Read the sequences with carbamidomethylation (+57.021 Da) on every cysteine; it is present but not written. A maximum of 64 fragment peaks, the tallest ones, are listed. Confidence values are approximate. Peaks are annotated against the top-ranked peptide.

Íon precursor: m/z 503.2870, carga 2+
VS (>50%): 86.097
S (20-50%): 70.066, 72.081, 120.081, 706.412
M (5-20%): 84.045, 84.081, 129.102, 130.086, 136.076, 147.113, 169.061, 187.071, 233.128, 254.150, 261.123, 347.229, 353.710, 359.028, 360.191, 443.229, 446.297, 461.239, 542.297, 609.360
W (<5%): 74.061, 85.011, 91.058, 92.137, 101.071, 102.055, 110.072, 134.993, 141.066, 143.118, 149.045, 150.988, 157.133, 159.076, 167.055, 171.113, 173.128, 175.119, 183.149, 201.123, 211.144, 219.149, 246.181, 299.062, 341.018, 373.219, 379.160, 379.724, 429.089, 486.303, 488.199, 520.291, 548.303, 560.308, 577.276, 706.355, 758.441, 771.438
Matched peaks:
147.113	y1 +K
246.181	y2 +V
347.229	y3 +T
446.297	y4 +V
609.360	y5 +Y
706.412	y6 +P
353.710	y6(2+)
187.071	b2 +EG
129.102	y1-H2O
130.086	y1-NH3
169.061	b2-H2O
102.055	a1
159.076	a2
143.118	GI-CO internal
171.113	GI internal
173.128	VT-CO internal
183.149	IP-CO internal
201.123	VT internal
211.144	IP internal
233.128	PY-CO internal
261.123	PY internal
360.191	PYV internal
461.239	PYVT internal
560.308	PYVTV internal
70.066	Imm-P
72.081	Imm-V
74.061	Imm-T
84.045	Imm-E-H2O
84.081	Imm-K-NH3
86.097	Imm-L/I
136.076	Imm-Y
Call: EGIPYVTVK
Confidence: 99%
PTMs: none | Calculated mass: 1004.5542 Da | Precursor mass error: +5.2 ppm | Bond coverage: 7 of 8 | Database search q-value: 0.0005 | Residues the ladder does not order: E1-G2

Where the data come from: The sample comes from Roseburia intestinalis L1-82. Conditions of this sample: strain: L1-82; genome: PRJNA30005; medium: YCFA with 0.5% acetylated galactoglucomannan; time: mid-exponential phase. Proteolytic enzyme: trypsin. Data were collected with HCD fragmentation on Q Exactive.